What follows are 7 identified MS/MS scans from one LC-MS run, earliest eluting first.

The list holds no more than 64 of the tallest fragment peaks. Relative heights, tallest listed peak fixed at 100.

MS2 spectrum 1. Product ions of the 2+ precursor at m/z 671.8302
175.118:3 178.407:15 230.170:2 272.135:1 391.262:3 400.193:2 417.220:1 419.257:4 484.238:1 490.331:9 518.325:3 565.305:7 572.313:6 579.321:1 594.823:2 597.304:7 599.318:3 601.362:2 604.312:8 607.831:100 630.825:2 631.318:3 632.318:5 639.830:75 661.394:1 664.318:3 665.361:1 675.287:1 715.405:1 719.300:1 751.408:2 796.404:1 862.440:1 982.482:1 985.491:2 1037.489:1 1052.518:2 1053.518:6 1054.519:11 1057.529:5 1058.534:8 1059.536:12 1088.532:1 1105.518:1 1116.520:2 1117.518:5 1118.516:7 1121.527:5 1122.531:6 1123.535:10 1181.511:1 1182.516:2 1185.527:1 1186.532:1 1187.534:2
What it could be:
* (tmtpro)-NVM(ox)NM(ox)QNR: probable
Peaks accounted for:
175.118 3 y1
178.407 15 ?
230.170 2 ?
272.135 1 y2-NH3
391.262 3 a1
400.193 2 y3-NH3
417.220 1 y3
419.257 4 b1
484.238 1 ?
490.331 9 a2
518.325 3 b2
565.305 7 ?
572.313 6 ?
579.321 1 ?
594.823 2 ?
597.304 7 ?
599.318 3 ?
601.362 2 b3-CH4SO
604.312 8 ?
607.831 100 ?
630.825 2 ?
631.318 3 ?
632.318 5 ?
639.830 75 prec-CH4SO²⁺
661.394 1 ?
664.318 3 ?
665.361 1 b3
675.287 1 ?
715.405 1 b4-CH4SO
719.300 1 ?
751.408 2 ?
796.404 1 ?
862.440 1 b5-CH4SO
982.482 1 ?
985.491 2 ?
1037.489 1 ?
1052.518 2 ?
1053.518 6 ?
1054.519 11 ?
1057.529 5 ?
1058.534 8 ?
1059.536 12 ?
1088.532 1 ?
1105.518 1 ?
1116.520 2 ?
1117.518 5 ?
1118.516 7 ?
1121.527 5 ?
1122.531 6 ?
1123.535 10 ?
1181.511 1 ?
1182.516 2 ?
1185.527 1 ?
1186.532 1 ?
1187.534 2 ?

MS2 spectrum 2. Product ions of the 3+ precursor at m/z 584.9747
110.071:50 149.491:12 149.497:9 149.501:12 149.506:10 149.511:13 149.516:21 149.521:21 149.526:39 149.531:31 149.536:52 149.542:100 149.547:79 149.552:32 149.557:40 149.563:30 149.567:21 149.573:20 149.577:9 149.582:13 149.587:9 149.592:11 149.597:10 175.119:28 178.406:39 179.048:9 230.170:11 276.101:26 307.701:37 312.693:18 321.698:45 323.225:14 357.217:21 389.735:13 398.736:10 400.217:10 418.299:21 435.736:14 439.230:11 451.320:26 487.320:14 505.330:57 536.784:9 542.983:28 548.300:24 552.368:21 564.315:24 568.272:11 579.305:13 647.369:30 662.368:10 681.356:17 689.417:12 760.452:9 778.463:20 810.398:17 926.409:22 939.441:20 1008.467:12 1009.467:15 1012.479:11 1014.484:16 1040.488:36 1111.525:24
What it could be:
* (tmtpro)-ISHATEELETYR: confident
Peaks accounted for:
110.071 50 imm(H)
149.491 12 ?
149.497 9 ?
149.501 12 ?
149.506 10 ?
149.511 13 ?
149.516 21 ?
149.521 21 ?
149.526 39 ?
149.531 31 ?
149.536 52 ?
149.542 100 ?
149.547 79 ?
149.552 32 ?
149.557 40 ?
149.563 30 ?
149.567 21 ?
149.573 20 ?
149.577 9 ?
149.582 13 ?
149.587 9 ?
149.592 11 ?
149.597 10 ?
175.119 28 y1
178.406 39 ?
179.048 9 ?
230.170 11 ?
276.101 26 ?
307.701 37 ?
312.693 18 b3-H2O²⁺
321.698 45 b3²⁺
323.225 14 ?
357.217 21 b4²⁺
389.735 13 ?
398.736 10 b5-H2O²⁺
400.217 10 ?
418.299 21 b1
435.736 14 ?
439.230 11 y3
451.320 26 ?
487.320 14 b2-H2O
505.330 57 b2
536.784 9 b7²⁺
542.983 28 ?
548.300 24 ?
552.368 21 ?
564.315 24 ?
568.272 11 y4
579.305 13 ?
647.369 30 ?
662.368 10 ?
681.356 17 y5
689.417 12 ?
760.452 9 ?
778.463 20 ?
810.398 17 y6
926.409 22 ?
939.441 20 y7
1008.467 12 ?
1009.467 15 ?
1012.479 11 ?
1014.484 16 ?
1040.488 36 y8
1111.525 24 y9

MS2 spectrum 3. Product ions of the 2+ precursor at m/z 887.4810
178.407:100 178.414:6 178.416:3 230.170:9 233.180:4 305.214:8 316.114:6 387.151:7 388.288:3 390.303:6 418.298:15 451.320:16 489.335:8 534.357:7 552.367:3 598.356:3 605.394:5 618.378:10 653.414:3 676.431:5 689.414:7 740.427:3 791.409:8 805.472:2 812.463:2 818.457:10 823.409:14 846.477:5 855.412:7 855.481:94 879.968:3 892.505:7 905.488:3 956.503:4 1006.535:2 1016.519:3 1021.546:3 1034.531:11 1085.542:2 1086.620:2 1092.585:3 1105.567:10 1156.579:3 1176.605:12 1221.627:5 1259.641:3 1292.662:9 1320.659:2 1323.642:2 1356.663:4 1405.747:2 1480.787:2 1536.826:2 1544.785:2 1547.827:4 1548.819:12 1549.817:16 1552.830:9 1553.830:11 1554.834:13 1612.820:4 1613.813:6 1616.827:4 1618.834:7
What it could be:
* (tmtpro)-LAEAESEAAM(ox)K(tmtpro): confident
Peaks accounted for:
178.407 100 ?
178.414 6 ?
178.416 3 ?
230.170 9 ?
233.180 4 ?
305.214 8 intact tag
316.114 6 ?
387.151 7 ?
388.288 3 ?
390.303 6 a1
418.298 15 b1
451.320 16 y1
489.335 8 b2
534.357 7 y2-CH4SO
552.367 3 ?
598.356 3 y2
605.394 5 y3-CH4SO
618.378 10 b3
653.414 3 ?
676.431 5 y4-CH4SO
689.414 7 b4
740.427 3 y4
791.409 8 ?
805.472 2 y5-CH4SO
812.463 2 ?
818.457 10 b5
823.409 14 ?
846.477 5 ?
855.412 7 ?
855.481 94 prec-CH4SO²⁺
879.968 3 ?
892.505 7 y6-CH4SO
905.488 3 b6
956.503 4 y6
1006.535 2 a7
1016.519 3 b7-H2O
1021.546 3 y7-CH4SO
1034.531 11 b7
1085.542 2 y7
1086.620 2 ?
1092.585 3 y8-CH4SO
1105.567 10 b8
1156.579 3 y8
1176.605 12 b9
1221.627 5 y9-CH4SO
1259.641 3 b10-CH4SO
1292.662 9 y10-CH4SO
1320.659 2 ?
1323.642 2 b10
1356.663 4 y10
1405.747 2 ?
1480.787 2 ?
1536.826 2 ?
1544.785 2 ?
1547.827 4 ?
1548.819 12 ?
1549.817 16 ?
1552.830 9 ?
1553.830 11 ?
1554.834 13 ?
1612.820 4 ?
1613.813 6 ?
1616.827 4 ?
1618.834 7 ?

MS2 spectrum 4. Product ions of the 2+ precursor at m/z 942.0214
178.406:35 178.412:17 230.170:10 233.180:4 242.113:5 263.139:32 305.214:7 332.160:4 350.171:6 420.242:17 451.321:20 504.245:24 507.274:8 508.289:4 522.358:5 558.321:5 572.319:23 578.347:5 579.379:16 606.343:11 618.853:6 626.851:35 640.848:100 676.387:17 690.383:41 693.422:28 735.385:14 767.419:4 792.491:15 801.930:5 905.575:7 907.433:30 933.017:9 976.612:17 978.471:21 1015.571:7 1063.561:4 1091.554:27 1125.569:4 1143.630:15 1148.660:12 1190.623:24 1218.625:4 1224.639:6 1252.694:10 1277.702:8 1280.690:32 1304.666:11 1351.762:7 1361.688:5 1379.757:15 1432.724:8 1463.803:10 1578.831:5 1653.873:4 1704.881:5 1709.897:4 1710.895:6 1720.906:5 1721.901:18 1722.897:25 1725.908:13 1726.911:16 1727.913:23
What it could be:
* (tmtpro)-DSVEGDALVNGAK(tmtpro): confident
Peaks accounted for:
178.406 35 ?
178.412 17 ?
230.170 10 ?
233.180 4 ?
242.113 5 ?
263.139 32 ?
305.214 7 intact tag
332.160 4 ?
350.171 6 ?
420.242 17 b1
451.321 20 y1
504.245 24 ?
507.274 8 b2
508.289 4 ?
522.358 5 y2
558.321 5 ?
572.319 23 ?
578.347 5 a3
579.379 16 y3
606.343 11 b3
618.853 6 ?
626.851 35 ?
640.848 100 ?
676.387 17 ?
690.383 41 ?
693.422 28 y4
735.385 14 b4
767.419 4 ?
792.491 15 y5
801.930 5 ?
905.575 7 y6
907.433 30 b6
933.017 9 prec-H2O²⁺
976.612 17 y7
978.471 21 b7
1015.571 7 ?
1063.561 4 a8
1091.554 27 b8
1125.569 4 ?
1143.630 15 ?
1148.660 12 y9
1190.623 24 b9
1218.625 4 ?
1224.639 6 ?
1252.694 10 ?
1277.702 8 y10
1280.690 32 ?
1304.666 11 b10
1351.762 7 ?
1361.688 5 b11
1379.757 15 ?
1432.724 8 b12
1463.803 10 y12
1578.831 5 ?
1653.873 4 ?
1704.881 5 ?
1709.897 4 ?
1710.895 6 ?
1720.906 5 ?
1721.901 18 ?
1722.897 25 ?
1725.908 13 ?
1726.911 16 ?
1727.913 23 ?

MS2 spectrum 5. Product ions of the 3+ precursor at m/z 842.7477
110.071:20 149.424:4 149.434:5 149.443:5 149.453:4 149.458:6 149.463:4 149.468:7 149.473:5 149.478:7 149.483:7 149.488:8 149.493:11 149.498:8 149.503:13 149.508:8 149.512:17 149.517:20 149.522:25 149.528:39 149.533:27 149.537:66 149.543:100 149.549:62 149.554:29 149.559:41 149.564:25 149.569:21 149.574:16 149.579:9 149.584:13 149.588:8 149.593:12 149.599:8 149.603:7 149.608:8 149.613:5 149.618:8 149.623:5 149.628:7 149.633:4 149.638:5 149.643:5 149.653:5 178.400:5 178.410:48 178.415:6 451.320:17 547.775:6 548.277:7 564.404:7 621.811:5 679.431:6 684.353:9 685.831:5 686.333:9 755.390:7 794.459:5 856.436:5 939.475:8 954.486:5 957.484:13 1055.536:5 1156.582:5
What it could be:
* (tmtpro)-TYDATTHFETTC(cam)DDIK(tmtpro): probable
Peaks accounted for:
110.071 20 imm(H)
149.424 4 ?
149.434 5 ?
149.443 5 ?
149.453 4 ?
149.458 6 ?
149.463 4 ?
149.468 7 ?
149.473 5 ?
149.478 7 ?
149.483 7 ?
149.488 8 ?
149.493 11 ?
149.498 8 ?
149.503 13 ?
149.508 8 ?
149.512 17 ?
149.517 20 ?
149.522 25 ?
149.528 39 ?
149.533 27 ?
149.537 66 ?
149.543 100 ?
149.549 62 ?
149.554 29 ?
149.559 41 ?
149.564 25 ?
149.569 21 ?
149.574 16 ?
149.579 9 ?
149.584 13 ?
149.588 8 ?
149.593 12 ?
149.599 8 ?
149.603 7 ?
149.608 8 ?
149.613 5 ?
149.618 8 ?
149.623 5 ?
149.628 7 ?
149.633 4 ?
149.638 5 ?
149.643 5 ?
149.653 5 ?
178.400 5 ?
178.410 48 ?
178.415 6 ?
451.320 17 y1
547.775 6 b7²⁺
548.277 7 b7²⁺ 13C
564.404 7 y2
621.811 5 ?
679.431 6 y3
684.353 9 b3
685.831 5 b9²⁺
686.333 9 ?
755.390 7 b4
794.459 5 y4
856.436 5 b5
939.475 8 b6-H2O
954.486 5 y5
957.484 13 b6
1055.536 5 y6
1156.582 5 y7

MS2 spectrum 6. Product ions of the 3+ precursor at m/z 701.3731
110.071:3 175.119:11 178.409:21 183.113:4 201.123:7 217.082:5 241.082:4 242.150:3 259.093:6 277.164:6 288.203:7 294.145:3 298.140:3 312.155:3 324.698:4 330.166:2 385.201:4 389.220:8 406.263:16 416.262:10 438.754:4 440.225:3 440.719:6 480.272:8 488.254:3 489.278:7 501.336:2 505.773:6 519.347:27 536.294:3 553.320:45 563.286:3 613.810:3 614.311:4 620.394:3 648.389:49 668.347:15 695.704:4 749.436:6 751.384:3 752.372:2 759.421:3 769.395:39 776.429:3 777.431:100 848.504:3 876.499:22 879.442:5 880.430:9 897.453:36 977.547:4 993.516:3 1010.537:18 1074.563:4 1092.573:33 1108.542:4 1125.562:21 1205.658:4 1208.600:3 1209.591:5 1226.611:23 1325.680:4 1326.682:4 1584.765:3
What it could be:
* (tmtpro)-TIEEVTDLQTDHQLR: confident
Peaks accounted for:
110.071 3 imm(H)
175.119 11 y1
178.409 21 ?
183.113 4 int(VT-H2O)
201.123 7 int(VT)
217.082 5 int(TD)
241.082 4 int(EE-H2O)
242.150 3 int(LQ)
259.093 6 int(EE)
277.164 6 y4²⁺
288.203 7 y2
294.145 3 ?
298.140 3 ?
312.155 3 int(EVT-H2O)
324.698 4 ?
330.166 2 int(EVT)
385.201 4 y6²⁺
389.220 8 ?
406.263 16 b1
416.262 10 y3
438.754 4 ?
440.225 3 y7-H2O²⁺
440.719 6 y7-NH3²⁺
480.272 8 ?
488.254 3 ?
489.278 7 ?
501.336 2 b2-H2O
505.773 6 y8²⁺
519.347 27 b2
536.294 3 y4-NH3
553.320 45 y4
563.286 3 y9²⁺
613.810 3 y10²⁺
614.311 4 y10²⁺ 13C
620.394 3 a3
648.389 49 b3
668.347 15 y5
695.704 4 prec-NH3³⁺
749.436 6 a4
751.384 3 y6-H2O
752.372 2 y6-NH3
759.421 3 b4-H2O
769.395 39 y6
776.429 3 ?
777.431 100 b4
848.504 3 a5
876.499 22 b5
879.442 5 y7-H2O
880.430 9 y7-NH3
897.453 36 y7
977.547 4 b6
993.516 3 y8-NH3
1010.537 18 y8
1074.563 4 b7-H2O
1092.573 33 b7
1108.542 4 y9-NH3
1125.562 21 y9
1205.658 4 b8
1208.600 3 y10-H2O
1209.591 5 y10-NH3
1226.611 23 y10
1325.680 4 y11
1326.682 4 y11 13C
1584.765 3 ?

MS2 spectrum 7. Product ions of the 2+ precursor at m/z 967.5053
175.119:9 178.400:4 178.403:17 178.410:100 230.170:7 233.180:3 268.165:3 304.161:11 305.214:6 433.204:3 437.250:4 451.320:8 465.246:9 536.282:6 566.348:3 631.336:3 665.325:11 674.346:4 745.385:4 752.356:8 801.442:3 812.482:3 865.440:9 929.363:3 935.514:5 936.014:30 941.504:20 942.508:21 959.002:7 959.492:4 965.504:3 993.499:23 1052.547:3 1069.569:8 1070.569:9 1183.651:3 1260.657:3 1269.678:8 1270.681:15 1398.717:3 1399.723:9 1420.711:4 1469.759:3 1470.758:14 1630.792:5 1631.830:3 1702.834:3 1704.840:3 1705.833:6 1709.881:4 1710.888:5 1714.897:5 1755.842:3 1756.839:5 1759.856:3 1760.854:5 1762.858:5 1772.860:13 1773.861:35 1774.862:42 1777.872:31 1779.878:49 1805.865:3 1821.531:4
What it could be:
* (tmtpro)-C(cam)AESLQPVAAAVEER: confident
Peaks accounted for:
175.119 9 y1
178.400 4 ?
178.403 17 ?
178.410 100 ?
230.170 7 ?
233.180 3 ?
268.165 3 int(PVA)
304.161 11 y2
305.214 6 intact tag
433.204 3 y3
437.250 4 a1
451.320 8 ?
465.246 9 b1
536.282 6 b2
566.348 3 ?
631.336 3 ?
665.325 11 b3
674.346 4 y6
745.385 4 y7
752.356 8 b4
801.442 3 ?
812.482 3 ?
865.440 9 b5
929.363 3 ?
935.514 5 ?
936.014 30 ?
941.504 20 y9
942.508 21 y9 13C
959.002 7 ?
959.492 4 ?
965.504 3 a6
993.499 23 b6
1052.547 3 ?
1069.569 8 y10
1070.569 9 y10 13C
1183.651 3 ?
1260.657 3 b9
1269.678 8 y12
1270.681 15 ?
1398.717 3 y13
1399.723 9 ?
1420.711 4 ?
1469.759 3 y14
1470.758 14 ?
1630.792 5 ?
1631.830 3 ?
1702.834 3 ?
1704.840 3 ?
1705.833 6 ?
1709.881 4 ?
1710.888 5 ?
1714.897 5 ?
1755.842 3 ?
1756.839 5 ?
1759.856 3 ?
1760.854 5 ?
1762.858 5 ?
1772.860 13 ?
1773.861 35 ?
1774.862 42 ?
1777.872 31 ?
1779.878 49 ?
1805.865 3 ?
1821.531 4 ?

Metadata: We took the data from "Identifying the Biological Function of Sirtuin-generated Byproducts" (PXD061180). In terms of species, the sample is from Homo sapiens. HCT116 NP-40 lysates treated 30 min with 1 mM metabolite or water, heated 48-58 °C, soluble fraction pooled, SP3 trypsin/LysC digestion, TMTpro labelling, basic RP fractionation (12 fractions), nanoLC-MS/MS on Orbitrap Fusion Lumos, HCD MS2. Recorded for this sample: strain: HCT116; material: cell lysate; extract: soluble fraction after 48-58 °C heat gradient; multiplexed treatments: water control, O-acetyl-ADP-ribose, ADP-ribose, nicotinamide, NAD, AMP (1 mM each). Proteolytic enzyme: trypsin. The instrument in this experiment was Orbitrap Fusion Lumos; ions were fragmented by HCD.